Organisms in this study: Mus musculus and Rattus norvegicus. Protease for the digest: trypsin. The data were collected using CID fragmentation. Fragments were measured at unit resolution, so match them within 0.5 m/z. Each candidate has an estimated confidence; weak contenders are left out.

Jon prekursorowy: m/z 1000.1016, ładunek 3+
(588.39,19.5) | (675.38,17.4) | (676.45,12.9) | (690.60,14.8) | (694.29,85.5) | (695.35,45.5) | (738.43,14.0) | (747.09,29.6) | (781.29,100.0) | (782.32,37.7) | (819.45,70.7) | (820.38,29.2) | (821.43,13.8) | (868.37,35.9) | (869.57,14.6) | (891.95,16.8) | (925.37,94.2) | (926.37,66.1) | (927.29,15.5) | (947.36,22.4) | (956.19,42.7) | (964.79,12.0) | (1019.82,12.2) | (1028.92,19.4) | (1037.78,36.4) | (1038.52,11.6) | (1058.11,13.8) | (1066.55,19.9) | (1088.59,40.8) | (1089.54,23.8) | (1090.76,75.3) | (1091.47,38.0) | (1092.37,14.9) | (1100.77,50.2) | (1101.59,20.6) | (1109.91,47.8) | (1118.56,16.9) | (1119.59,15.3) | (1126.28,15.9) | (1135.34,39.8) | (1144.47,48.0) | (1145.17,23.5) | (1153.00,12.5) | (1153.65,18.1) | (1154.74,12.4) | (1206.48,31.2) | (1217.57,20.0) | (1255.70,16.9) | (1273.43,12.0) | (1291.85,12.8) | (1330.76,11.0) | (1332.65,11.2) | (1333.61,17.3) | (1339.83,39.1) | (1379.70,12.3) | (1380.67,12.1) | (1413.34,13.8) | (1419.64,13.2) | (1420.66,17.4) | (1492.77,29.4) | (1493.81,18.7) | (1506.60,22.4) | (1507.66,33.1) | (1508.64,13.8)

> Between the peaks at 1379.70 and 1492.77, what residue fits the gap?
With a residue mass of 113.08, leucine or isoleucine (L/I) matches the gap of 113.07.

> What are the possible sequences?
RSSASVSGSPSDGGFISSDEYGSSPC(cam)DFR
Posterior probability: 99%
Alternative assignments: none close

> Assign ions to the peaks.
b6+ or b13++ 588.39
b7+ 675.38
b15++ 690.60
y5+ 694.29
y5+ isotope 695.35
b16++ 747.09
y6+ 781.29
y6+ isotope 782.32
b9+ 819.45
b9+ isotope 820.38
y7+ 868.37
y7+ isotope 869.57
y8+ 925.37
y8+ isotope 926.37
b20++ 956.19
b21++ 1037.78
y9+ 1088.59
y9+ isotope 1089.54
y20++ 1090.76
b23++ 1109.91
b12+ 1118.56
b24++ 1153.00
y23++ 1206.48
y10+ 1217.57
y24++ 1255.70
y11+ 1332.65
b15+ 1379.70
b15+ isotope 1380.67
y12+ 1419.64
b16+ 1492.77
b16+ isotope 1493.81
y13+ 1506.60

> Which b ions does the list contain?
b7, b9, b12, b15, b16, b20, b21, b23 and b24.

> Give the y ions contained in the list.
y5, y6, y7, y8, y9, y10, y11, y12, y13, y20, y23 and y24.

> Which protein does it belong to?
Insulin receptor substrate 1 (Irs1, P35569, Mus musculus), residues 406 to 434 (not unique: other genes encoding it, 1).

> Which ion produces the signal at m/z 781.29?
The ion y6+ accounts for m/z 781.29: the last 6 residues (SPCDFR), charge 1+.